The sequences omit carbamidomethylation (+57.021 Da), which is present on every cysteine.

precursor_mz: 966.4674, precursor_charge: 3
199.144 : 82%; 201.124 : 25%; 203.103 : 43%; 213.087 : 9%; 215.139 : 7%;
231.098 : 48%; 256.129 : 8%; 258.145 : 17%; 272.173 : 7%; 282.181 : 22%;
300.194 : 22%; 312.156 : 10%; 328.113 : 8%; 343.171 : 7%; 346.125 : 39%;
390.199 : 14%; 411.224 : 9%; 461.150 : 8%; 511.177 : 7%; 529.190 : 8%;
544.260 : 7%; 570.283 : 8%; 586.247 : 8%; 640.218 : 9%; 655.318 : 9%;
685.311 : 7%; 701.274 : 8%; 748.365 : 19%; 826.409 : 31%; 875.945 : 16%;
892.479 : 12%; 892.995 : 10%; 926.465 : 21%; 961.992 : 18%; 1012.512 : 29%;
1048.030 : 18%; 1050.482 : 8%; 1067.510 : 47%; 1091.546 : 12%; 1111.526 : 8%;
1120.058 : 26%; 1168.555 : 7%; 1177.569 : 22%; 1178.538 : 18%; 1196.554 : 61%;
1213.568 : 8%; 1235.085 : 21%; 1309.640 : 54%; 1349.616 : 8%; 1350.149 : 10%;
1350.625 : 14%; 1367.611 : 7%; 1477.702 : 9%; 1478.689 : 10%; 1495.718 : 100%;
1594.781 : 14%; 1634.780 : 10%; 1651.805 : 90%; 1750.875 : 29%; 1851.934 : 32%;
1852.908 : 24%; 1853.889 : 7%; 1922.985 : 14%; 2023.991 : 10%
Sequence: VVTEDN[Deamidated]GSATATVGVWIETGSRFENEK - 0.99
Modified residues: deamidation on N6; Elemental formula: C124H193N33O47; Theoretical neutral mass: 2896.3727 Da; Cleavages seen: 18 of 26; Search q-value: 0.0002; Source protein: Cytochrome b-c1 complex subunit 1, mitochondrial (ucr-1, P98080); Protein positions: 49-75; Residues whose order the peaks leave open: T19-E24, N25-K27
What each peak is: {"199.144": "b2", "201.124": "int. VT", "203.103": "int. TE-28", "213.087": "int. TE-18", "231.098": "int. TE", "258.145": "y2-18", "282.181": "b3-18", "300.194": "b3", "328.113": "int. TED-18", "346.125": "int. TED", "390.199": "y3", "411.224": "b4-18", "461.150": "int. TEDN[Deamidated]", "544.260": "b5", "655.318": "y11^2", "748.365": "y12^2", "826.409": "y14^2", "875.945": "y15^2", "926.465": "y16^2", "961.992": "y17^2", "1012.512": "y18^2", "1048.030": "y19^2", "1050.482": "y9-17", "1067.510": "y9", "1091.546": "y20^2", "1111.526": "y21-17^2", "1120.058": "y21^2", "1168.555": "y22-18^2", "1177.569": "y22^2", "1178.538": "y10-18", "1196.554": "y10", "1235.085": "y23^2", "1309.640": "y11", "1367.611": "b26-17^2", "1477.702": "y12-18", "1478.689": "y12-17", "1495.718": "y12", "1594.781": "y13", "1634.780": "y14-17", "1651.805": "y14", "1750.875": "y15", "1851.934": "y16", "1922.985": "y17", "2023.991": "y18"}

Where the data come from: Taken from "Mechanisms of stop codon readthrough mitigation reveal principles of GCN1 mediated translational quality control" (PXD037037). The study covers Caenorhabditis elegans and Homo sapiens. enzyme=trypsin. Instrument and fragmentation method: Q Exactive HF, HCD.